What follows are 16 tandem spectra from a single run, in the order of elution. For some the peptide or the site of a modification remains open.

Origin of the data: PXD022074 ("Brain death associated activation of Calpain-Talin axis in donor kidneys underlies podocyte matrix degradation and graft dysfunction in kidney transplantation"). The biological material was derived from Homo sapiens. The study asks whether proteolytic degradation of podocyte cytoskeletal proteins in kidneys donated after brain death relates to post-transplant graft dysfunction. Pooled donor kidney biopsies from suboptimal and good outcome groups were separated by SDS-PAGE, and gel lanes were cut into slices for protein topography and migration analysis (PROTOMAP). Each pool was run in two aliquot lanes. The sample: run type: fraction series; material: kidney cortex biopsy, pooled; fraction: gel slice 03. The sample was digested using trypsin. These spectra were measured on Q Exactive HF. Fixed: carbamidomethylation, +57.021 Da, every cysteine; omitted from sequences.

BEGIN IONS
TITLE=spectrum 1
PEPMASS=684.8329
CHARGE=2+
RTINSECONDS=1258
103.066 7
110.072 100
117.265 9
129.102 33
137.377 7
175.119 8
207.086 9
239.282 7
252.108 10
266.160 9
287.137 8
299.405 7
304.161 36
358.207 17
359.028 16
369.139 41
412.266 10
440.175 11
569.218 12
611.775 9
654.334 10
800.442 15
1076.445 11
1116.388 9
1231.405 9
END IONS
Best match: (-17.03)-QAADAEMEKHKK
Estimated probability: 0.90
Lower-ranked matches: none
Monoisotopic mass: 1367.6503 Da
Residues the ladder does not order: Q1-D4, M7-K9, H10-K11
Annotation: imm(H) (110.072) | y1-H2O (129.102) | KH internal (266.160) | b4 (369.139) | y3 (412.266) | b5 (440.175) | b6 (569.218) | b11^2 (611.775) | y6 (800.442) | b10-H2O (1076.445)

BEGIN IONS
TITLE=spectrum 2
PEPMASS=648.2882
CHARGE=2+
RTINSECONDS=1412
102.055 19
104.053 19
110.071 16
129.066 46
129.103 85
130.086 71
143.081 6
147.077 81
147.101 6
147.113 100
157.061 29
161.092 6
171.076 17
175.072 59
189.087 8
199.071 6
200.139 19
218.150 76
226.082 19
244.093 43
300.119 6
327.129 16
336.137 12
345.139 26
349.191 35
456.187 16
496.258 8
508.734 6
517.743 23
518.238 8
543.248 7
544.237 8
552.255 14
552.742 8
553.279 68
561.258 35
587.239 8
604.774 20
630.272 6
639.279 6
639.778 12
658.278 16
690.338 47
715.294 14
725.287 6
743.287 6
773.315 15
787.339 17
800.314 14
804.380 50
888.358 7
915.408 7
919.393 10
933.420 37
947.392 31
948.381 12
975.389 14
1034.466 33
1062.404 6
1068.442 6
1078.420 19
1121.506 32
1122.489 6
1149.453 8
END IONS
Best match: SSSTENHGFMAK
Estimated probability: 0.99
Lower-ranked matches: none
Monoisotopic mass: 1294.5612 Da
Residues the ladder does not order: none
Annotation: imm(E) (102.055) | imm(M) (104.053) | imm(H) (110.071) | y1-H2O (129.103) | y1-NH3 (130.086) | a2 (147.077) | y1 (147.113) | b2-H2O (157.061) | ST-CO internal (161.092) | ST-H2O internal (171.076) | b2 (175.072) | ST internal (189.087) | y2-H2O (200.139) | y2 (218.150) | b3-H2O (244.093) | GFM internal (336.137) | b4-H2O (345.139) | y3 (349.191) | y4 (496.258) | y9-H2O^2 (508.734) | y9^2 (517.743) | y10-H2O^2 (552.255) | y10-NH3^2 (552.742) | y5 (553.279) | y10^2 (561.258) | y11^2 (604.774) | p-H2O^2 (639.279) | p-NH3^2 (639.778) | y6 (690.338) | b7-H2O (725.287) | b7 (743.287) | b8 (800.314) | y7 (804.380) | y8-H2O (915.408) | a9 (919.393) | y8 (933.420) | b9 (947.392) | y9 (1034.466) | b10 (1078.420) | y10 (1121.506) | b11 (1149.453)

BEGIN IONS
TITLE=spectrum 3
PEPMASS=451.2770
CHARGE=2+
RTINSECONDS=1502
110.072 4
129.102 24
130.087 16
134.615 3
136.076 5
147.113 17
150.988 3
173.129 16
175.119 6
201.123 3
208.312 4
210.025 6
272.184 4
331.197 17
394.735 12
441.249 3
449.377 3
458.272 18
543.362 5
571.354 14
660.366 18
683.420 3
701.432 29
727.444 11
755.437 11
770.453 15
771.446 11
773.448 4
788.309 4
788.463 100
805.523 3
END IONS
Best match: ISTRLPSK
Estimated probability: 0.99
Lower-ranked matches: none
Monoisotopic mass: 900.5393 Da
Residues the ladder does not order: T3-R4, P6-S7
Annotation: y1-H2O (129.102) | y1-NH3 (130.087) | y1 (147.113) | a2 (173.129) | b2 (201.123) | y3 (331.197) | y7^2 (394.735) | b4-NH3 (441.249) | b4 (458.272) | a5 (543.362) | b5 (571.354) | y6-H2O (683.420) | y6 (701.432) | a7 (727.444) | b7 (755.437) | y7-H2O (770.453) | y7 (788.463)

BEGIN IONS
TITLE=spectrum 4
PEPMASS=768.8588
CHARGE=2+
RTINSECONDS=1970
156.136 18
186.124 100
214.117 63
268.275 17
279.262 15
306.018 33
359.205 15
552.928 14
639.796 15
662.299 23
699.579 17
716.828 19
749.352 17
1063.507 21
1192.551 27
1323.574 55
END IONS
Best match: NVMEEGKDFQPSR
Estimated probability: 0.90
Lower-ranked matches: none
Monoisotopic mass: 1535.7038 Da
Residues the ladder does not order: N1-V2, E5-K7, D8-Q10, P11-R13
Annotation: a2 (186.124) | b2 (214.117) | y3 (359.205) | y11^2 (662.299) | y6 (749.352) | y9 (1063.507) | y10 (1192.551)

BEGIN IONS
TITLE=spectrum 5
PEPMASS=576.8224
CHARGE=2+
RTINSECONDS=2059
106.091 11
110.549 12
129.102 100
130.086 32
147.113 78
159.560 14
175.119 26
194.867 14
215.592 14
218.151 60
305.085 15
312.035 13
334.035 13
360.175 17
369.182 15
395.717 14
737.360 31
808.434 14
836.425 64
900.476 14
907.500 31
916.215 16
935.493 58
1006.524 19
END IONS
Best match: (-17.03)-QRVGPESVVAK
Estimated probability: 0.90
Lower-ranked matches: none
Monoisotopic mass: 1151.6299 Da
Residues the ladder does not order: Q1-S7
Annotation: y1-H2O (129.102) | y1-NH3 (130.086) | y1 (147.113) | y2 (218.151) | b7-H2O^2 (360.175) | b7^2 (369.182) | b7 (737.360) | a8 (808.434) | b8 (836.425) | a9 (907.500) | b9 (935.493) | b10 (1006.524)

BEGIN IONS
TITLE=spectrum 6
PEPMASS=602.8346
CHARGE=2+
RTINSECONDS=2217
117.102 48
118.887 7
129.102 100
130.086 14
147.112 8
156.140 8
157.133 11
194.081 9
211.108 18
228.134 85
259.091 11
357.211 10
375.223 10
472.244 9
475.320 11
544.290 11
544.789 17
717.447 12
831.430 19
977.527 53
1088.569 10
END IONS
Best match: VQMEELSKLK
Estimated probability: 0.90
Lower-ranked matches: none
Monoisotopic mass: 1203.6533 Da
Residues the ladder does not order: V1-Q2, M3-E4, E5-L6, S7-L9
Annotation: y1-H2O (129.102) | y1-NH3 (130.086) | y1 (147.112) | b2-NH3 (211.108) | b2 (228.134) | EE internal (259.091) | y4 (475.320) | y9-H2O^2 (544.290) | y9-NH3^2 (544.789) | y6 (717.447) | y8 (977.527) | y9-NH3 (1088.569)

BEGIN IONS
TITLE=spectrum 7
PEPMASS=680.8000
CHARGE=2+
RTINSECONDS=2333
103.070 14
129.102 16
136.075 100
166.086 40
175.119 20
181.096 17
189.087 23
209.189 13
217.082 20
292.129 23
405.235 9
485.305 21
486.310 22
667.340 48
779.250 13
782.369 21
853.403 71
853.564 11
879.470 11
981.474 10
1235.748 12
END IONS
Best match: SEYQADYESLR
Estimated probability: 0.90
Lower-ranked matches: none
Monoisotopic mass: 1359.5943 Da
Residues the ladder does not order: S1-E2, Y7-L10
Annotation: imm(Y) (136.075) | y1 (175.119) | a2 (189.087) | b2 (217.082) | YQ internal (292.129) | y5 (667.340) | y6 (782.369) | y7 (853.403) | y8 (981.474)

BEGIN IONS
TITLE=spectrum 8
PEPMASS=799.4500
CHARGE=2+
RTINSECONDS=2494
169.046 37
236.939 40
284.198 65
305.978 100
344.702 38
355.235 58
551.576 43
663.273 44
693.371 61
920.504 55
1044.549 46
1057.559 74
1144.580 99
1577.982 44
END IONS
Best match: VIAAVSHELITSTTR
Estimated probability: 0.90
Lower-ranked matches: none
Monoisotopic mass: 1596.8835 Da
Residues the ladder does not order: V1-I2, H7-L9, I10-R15
Annotation: b3 (284.198) | b4 (355.235) | y13^2 (693.371) | b9 (920.504) | y9 (1057.559) | y10 (1144.580)

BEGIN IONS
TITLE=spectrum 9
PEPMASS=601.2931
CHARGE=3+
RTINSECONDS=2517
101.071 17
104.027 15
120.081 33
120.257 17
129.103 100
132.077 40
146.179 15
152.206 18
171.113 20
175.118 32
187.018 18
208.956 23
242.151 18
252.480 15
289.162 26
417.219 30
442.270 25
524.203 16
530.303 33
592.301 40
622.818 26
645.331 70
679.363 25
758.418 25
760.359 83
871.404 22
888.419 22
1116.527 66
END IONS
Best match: NQSDLKDLQDDIQNR
Estimated probability: 0.99
Lower-ranked matches: none
Monoisotopic mass: 1800.8602 Da
Residues the ladder does not order: N1-D4, D7-L8
Annotation: imm(Q) (101.071) | y1 (175.118) | LQ internal (242.151) | y2 (289.162) | y3 (417.219) | y4 (530.303) | y10^2 (622.818) | y5 (645.331) | y11^2 (679.363) | y6 (760.359) | y7 (888.419) | y9 (1116.527)

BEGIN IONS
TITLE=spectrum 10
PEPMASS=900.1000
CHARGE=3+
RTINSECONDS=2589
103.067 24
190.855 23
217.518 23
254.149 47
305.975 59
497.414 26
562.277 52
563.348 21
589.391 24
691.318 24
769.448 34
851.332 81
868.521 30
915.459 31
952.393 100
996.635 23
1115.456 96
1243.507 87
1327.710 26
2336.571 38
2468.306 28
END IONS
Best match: GTLIIRDVKESDQGAYTCEAMNAR
Estimated probability: 0.90
Lower-ranked matches: none
Monoisotopic mass: 2697.2850 Da
Residues the ladder does not order: G1-D7, E10-D12, G14-A15, T17-C18, A20-R24
Annotation: b3-H2O (254.149) | y5 (562.277) | y6 (691.318) | b7 (769.448) | b8 (868.521) | b17-H2O^2 (915.459) | y8 (952.393) | b9 (996.635) | y9 (1115.456) | y11 (1243.507) | b12 (1327.710)

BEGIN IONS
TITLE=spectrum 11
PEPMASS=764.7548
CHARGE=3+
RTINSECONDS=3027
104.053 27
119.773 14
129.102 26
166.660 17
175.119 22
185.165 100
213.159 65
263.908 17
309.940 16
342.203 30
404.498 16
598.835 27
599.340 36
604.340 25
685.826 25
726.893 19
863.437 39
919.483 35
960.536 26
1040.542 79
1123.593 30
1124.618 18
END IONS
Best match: IVELLNETEKYKLDSLQTR
Estimated probability: 0.90
Lower-ranked matches: none
Monoisotopic mass: 2291.2373 Da
Residues the ladder does not order: I1-V2, L5-K10, K12-D14, S15-T18
Annotation: y1 (175.119) | a2 (185.165) | b2 (213.159) | b3 (342.203) | y5 (604.340) | y15^2 (919.483) | y8 (960.536) | y17^2 (1040.542) | y9 (1123.593)

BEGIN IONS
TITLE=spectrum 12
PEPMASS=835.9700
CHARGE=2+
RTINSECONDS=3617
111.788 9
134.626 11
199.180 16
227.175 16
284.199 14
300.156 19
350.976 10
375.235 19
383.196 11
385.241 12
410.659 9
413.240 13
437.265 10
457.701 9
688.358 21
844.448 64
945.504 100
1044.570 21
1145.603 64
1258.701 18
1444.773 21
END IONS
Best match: ILIEGTVKNEKSDPK
Estimated probability: 0.90
Lower-ranked matches: none
Monoisotopic mass: 1669.9251 Da
Residues the ladder does not order: I3-G5, K8-K15
Annotation: a2 (199.180) | b2 (227.175) | IEG internal (300.156) | LIEG internal (413.240) | y8 (945.504) | y9 (1044.570) | y10 (1145.603) | y13 (1444.773)

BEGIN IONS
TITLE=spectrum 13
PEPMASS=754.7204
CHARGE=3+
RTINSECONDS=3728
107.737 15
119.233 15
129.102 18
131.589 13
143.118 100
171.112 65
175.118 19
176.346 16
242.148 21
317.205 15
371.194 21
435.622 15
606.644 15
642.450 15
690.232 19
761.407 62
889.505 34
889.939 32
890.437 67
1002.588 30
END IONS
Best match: AVAEIEEMCNILKTEGVTVR
Estimated probability: 0.90
Lower-ranked matches: none
Monoisotopic mass: 2261.1396 Da
Residues the ladder does not order: A1-V2, E6-I11, T14-V19
Annotation: a2 (143.118) | b2 (171.112) | y1 (175.118) | b3 (242.148) | b4 (371.194) | y7 (761.407) | y8 (889.505) | y15^2 (889.939) | y15^2 M+1 (890.437) | y9 (1002.588)

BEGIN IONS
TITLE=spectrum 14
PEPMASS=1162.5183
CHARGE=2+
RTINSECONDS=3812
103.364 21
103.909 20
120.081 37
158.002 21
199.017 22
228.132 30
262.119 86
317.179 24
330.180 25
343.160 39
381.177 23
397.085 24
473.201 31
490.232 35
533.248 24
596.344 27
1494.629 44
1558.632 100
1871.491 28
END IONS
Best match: FNLDLYPDATEGDLYTDM(+15.99)SK
Estimated probability: 0.60
Lower-ranked matches: something unlisted [0.40]
Annotation: imm(F) (120.081) | NL internal (228.132) | b2 (262.119) | y3-CH4SO (317.179) | NLD internal (343.160) | y3 (381.177) | b4-NH3 (473.201) | b4 (490.232) | y14 (1558.632)

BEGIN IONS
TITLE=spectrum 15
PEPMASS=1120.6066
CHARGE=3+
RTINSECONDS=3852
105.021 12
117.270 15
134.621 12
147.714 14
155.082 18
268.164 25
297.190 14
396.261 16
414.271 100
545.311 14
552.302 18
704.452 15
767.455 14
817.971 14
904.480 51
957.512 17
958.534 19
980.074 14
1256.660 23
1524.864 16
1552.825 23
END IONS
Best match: GSLGATGEIKGPTVGGGLPGIGVQGLEGNLQMPGIK
Estimated probability: 0.60
Lower-ranked matches: something unlisted [0.40]
Annotation: GP internal (155.082) | GLP internal (268.164) | y4-H2O (396.261) | y4 (414.271) | y5 (545.311) | y18^2 (904.480) | y9 (957.512) | y12 (1256.660) | b18 (1552.825)

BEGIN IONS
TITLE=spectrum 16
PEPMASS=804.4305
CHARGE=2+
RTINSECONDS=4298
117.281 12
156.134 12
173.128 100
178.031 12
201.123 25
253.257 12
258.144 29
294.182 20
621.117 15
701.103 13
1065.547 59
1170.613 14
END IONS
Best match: SIGATLTDVDDLIFK
Estimated probability: 0.90
Lower-ranked matches: none
Monoisotopic mass: 1606.8454 Da
Residues the ladder does not order: S1-I2, A4-L6, T7-I13, F14-K15
Annotation: a2 (173.128) | b2 (201.123) | b3 (258.144) | y2 (294.182) | y9 (1065.547)